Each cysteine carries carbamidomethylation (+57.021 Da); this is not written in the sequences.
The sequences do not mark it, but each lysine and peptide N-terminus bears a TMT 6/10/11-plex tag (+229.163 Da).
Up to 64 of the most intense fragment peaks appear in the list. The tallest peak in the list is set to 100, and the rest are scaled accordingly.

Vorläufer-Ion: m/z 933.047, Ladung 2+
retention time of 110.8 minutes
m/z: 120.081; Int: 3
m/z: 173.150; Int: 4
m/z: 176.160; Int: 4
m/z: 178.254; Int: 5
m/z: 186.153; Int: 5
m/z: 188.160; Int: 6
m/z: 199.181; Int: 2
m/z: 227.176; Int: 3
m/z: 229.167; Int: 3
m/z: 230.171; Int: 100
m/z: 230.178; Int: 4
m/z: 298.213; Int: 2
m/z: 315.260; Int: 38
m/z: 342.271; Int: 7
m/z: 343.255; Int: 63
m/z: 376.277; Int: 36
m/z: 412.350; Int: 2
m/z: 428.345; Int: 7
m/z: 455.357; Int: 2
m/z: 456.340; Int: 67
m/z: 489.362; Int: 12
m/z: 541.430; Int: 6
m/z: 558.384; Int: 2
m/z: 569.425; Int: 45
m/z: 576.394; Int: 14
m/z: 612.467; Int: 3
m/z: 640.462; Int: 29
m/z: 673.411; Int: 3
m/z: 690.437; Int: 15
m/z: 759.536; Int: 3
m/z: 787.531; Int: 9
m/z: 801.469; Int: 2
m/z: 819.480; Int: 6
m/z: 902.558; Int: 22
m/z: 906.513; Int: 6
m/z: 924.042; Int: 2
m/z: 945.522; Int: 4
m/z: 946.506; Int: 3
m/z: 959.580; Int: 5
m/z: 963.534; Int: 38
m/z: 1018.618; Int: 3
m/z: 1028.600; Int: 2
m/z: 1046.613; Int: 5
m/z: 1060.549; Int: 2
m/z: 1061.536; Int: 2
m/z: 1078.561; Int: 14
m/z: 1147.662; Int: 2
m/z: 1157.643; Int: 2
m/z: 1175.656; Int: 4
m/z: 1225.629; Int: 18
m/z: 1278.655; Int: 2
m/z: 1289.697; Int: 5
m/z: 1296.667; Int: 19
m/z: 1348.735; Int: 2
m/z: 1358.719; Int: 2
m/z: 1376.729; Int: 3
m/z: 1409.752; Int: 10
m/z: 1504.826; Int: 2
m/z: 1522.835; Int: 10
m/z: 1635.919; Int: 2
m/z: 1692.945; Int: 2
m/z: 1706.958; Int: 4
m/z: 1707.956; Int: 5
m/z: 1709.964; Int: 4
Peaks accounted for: y1 +K 376.277, y2 +L 489.362, y3 +S 576.394, y4 +N 690.437, y5 +E 819.480, y6 +S 906.513, y7 +G 963.534, y8 +D 1078.561, y9 +F 1225.629, y10 +A 1296.667, y11 +L 1409.752, y12 +L 1522.835, b1 +I 343.255, b2 +L 456.340, b3 +L 569.425, b4 +A 640.462, b5 +F 787.531, b6 +D 902.558, b7 +G 959.580, b8 +S 1046.613, b9 +E 1175.656, b10 +N 1289.697, b11 +S 1376.729, y3-18 558.384, y4-17 673.411, y5-18 801.469, y7-18 945.522, y7-17 946.506, y8-18 1060.549, y8-17 1061.536, y10-18 1278.655, y12-18 1504.826, b8-18 1028.600, b9-18 1157.643, b11-18 1358.719, a1 315.260, a2 428.345, a3 541.430, a4 612.467, a5 759.536, a8 1018.618, a9 1147.662, a11 1348.735, parent-18(2+) 924.042, LL-28 internal 199.181, LL internal 227.176, LLA internal 298.213, immonium F 120.081, whole tag 230.171
Peptide: ILLAFDGSENSLK
ID confidence: 0.99
Molecular formula: C79[13C]8H143N17[15N]2O25; Monoisotopic mass: 1864.0712 Da; Share of listed intensity explained: 92%; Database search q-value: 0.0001; From protein: UspA domain protein (Dhaf_4616, B8FXL6); Position in protein: 5-17; Species: Desulfitobacterium hafniense; Measured neutral mass: 1864.079 Da

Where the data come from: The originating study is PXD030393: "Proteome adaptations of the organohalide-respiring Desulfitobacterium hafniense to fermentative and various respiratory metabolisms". The sample originates from Desulfitobacterium hafniense DCB-2. The sample: strain: DCB-2; material: cells; extract: OFF-Gel peptide fraction; fraction: 01. Enzymatic digestion was performed using trypsin. Spectra were recorded on Orbitrap Fusion Lumos using HCD fragmentation.